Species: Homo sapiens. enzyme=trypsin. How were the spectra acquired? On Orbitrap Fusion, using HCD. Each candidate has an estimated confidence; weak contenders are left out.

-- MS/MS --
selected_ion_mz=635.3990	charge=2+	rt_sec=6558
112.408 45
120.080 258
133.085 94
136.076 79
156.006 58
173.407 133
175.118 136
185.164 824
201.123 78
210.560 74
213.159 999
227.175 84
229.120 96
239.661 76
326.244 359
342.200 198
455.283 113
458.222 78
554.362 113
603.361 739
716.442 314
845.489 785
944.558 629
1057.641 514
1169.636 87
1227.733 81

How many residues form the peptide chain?
Its length is 11 residues.

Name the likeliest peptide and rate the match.
VLLVELPAFLR 99%

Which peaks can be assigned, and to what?
120.080 = imm F | 175.118 = y1 | 185.164 = a2 | 201.123 = VE-CO internal | 213.159 = b2 | 227.175 = LL internal | 229.120 = VE internal | 326.244 = b3 | 342.200 = LVE internal | 455.283 = LLVE internal | 603.361 = y5 | 716.442 = y6 | 845.489 = y7 | 944.558 = y8 | 1057.641 = y9